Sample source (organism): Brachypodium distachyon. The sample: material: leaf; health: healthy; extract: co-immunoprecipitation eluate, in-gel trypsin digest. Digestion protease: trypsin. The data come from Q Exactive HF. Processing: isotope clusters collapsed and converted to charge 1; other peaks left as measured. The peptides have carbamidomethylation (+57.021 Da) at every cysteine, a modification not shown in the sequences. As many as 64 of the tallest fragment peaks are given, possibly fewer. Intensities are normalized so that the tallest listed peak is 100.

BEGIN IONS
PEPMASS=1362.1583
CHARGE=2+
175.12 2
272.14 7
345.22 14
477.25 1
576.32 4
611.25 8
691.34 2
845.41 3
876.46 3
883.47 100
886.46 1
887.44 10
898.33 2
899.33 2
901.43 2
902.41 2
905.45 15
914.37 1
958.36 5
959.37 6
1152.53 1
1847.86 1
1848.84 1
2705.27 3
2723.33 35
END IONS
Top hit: RDHSDVSNQLYANYAIGKDVQAMK (confidence 0.90)
Modified residues: none
Chemical formula: C116H183N35O39S
Monoisotopic mass: 2722.3133 Da
Precursor mass error: -4.1 ppm
Share of listed intensity explained: 12%
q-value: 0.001
Measured neutral mass: 2722.302 Da
Stretches of unproven order: R1-D2, H3-D5, V6-L10, Y11-I16, G17-K18, Q21-K24
Assigned peaks: 272.14 is b2, 477.25 is y4, 576.32 is y5, 611.25 is b5, 691.34 is y6, 876.46 is y8, 1152.53 is b10, 1847.86 is b16